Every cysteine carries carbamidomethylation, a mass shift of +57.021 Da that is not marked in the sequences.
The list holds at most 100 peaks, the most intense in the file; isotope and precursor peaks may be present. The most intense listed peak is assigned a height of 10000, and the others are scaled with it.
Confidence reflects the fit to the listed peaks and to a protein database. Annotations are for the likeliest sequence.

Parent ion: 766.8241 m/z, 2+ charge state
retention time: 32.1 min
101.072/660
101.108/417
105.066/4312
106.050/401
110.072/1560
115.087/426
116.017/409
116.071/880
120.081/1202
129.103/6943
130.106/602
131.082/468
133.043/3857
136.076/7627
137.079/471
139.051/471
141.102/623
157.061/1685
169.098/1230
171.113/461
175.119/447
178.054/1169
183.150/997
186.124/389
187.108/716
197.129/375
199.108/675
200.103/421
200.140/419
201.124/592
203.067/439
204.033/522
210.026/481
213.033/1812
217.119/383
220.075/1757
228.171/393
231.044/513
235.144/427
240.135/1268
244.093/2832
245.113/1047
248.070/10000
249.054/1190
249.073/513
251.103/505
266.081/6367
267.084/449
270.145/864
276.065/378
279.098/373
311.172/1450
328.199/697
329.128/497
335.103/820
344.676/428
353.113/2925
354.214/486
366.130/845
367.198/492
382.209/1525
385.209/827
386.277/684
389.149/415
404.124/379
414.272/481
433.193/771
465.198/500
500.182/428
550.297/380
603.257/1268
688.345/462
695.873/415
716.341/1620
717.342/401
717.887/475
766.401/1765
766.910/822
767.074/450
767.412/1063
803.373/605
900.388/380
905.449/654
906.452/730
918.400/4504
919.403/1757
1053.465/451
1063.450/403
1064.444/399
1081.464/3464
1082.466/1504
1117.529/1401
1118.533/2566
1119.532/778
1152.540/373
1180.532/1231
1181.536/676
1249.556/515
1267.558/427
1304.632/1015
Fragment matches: 106.050 = y1, 266.081 = y2, 353.113 = y3, 200.140 = b2, 328.199 = b3, 603.257 = b5, 716.341 = b6, 803.373 = b7, 918.400 = b8, 1081.464 = b9, 1180.532 = b10, 1267.558 = b11, 248.070 = y2-H2O, 335.103 = y3-H2O, 311.172 = b3-NH3, 900.388 = b8-H2O, 1063.450 = b9-H2O, 1249.556 = b11-H2O, 101.108 = a1, 688.345 = a6, 1053.465 = a9, 1152.540 = a10, 169.098 = int VS-H2O, 187.108 = int VS, 200.103 = int AQ, 201.124 = int IS, 203.067 = int SD, 251.103 = int DY-CO, 276.065 = int CD, 279.098 = int DY, 366.130 = int SDY, 389.149 = int CDI, 404.124 = int QCD, 465.198 = int SDYV, 101.072 = immonium Q, 133.043 = immonium C(cam), 136.076 = immonium Y, 137.079 = immonium Y isotope, 249.073 = y2-H2O isotope, 267.084 = y2 isotope, 717.342 = b6 isotope, 919.403 = b8 isotope, 1064.444 = b9-H2O isotope, 1082.466 = b9 isotope, 1181.536 = b10 isotope
Plausible peptides:
1) KAQCDISDYVSCS, probability 0.99
Chemical formula: C61H97N17O25S2
Share of listed intensity explained: 53%
Bond coverage: 10 of 12
Precursor neutral mass: 1531.634 Da
Order not fixed by the main ion series: K1-A2, C4-D5

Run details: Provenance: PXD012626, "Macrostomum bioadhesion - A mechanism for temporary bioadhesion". The sample was prepared from Macrostomum lignano. Peptides were produced with Lys-N as the protease. Instrument: Q Exactive, HCD.